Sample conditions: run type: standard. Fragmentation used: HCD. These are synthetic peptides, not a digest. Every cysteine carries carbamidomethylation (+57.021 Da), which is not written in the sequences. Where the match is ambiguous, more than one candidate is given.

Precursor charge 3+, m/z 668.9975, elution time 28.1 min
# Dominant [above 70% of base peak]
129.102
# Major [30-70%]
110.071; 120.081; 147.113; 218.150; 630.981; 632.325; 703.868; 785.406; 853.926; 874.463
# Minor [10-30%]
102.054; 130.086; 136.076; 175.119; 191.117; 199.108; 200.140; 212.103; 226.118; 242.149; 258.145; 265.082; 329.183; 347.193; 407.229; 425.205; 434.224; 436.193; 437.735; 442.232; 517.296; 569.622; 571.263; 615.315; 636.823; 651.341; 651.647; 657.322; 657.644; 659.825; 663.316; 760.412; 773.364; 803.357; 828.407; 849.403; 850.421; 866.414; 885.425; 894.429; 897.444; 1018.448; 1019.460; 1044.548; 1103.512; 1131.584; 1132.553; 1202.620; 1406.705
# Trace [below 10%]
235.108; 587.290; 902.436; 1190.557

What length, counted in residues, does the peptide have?
Number of residues: 19.

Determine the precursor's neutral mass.
Take the m/z, subtract 1.00728, multiply what remains by 3, and you get 2003.971 Da.

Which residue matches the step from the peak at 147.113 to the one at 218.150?
The difference is 71.037, which corresponds to alanine (A), residue mass 71.037.

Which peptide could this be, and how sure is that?
1) NPSHYGFASGLNKDGIEAK, 99%

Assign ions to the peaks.
y1 147.113
y2 218.150
y3 347.193
y5 517.296
y6 632.325
y7 760.412
y8 874.463
y8++ 437.735
y10 1044.548
y11 1131.584
y12 1202.620
y14 1406.705
y14++ 703.868
y15++ 785.406
y16++ 853.926
y16+++ 569.622
y17++ 897.444
y18+++ 630.981
b2 212.103
b4 436.193
b7 803.357
b10 1018.448
b15++ 773.364
b17++ 894.429
y1-H2O 129.102
y1-NH3 130.086
y2-H2O 200.140
y3-H2O 329.183
b17-H2O++ 885.425
precursor-NH3+++ 663.316
internal-SGL 258.145
Imm-E 102.054
Imm-H 110.071
Imm-F 120.081
Imm-Y 136.076
b10 isotope 1019.460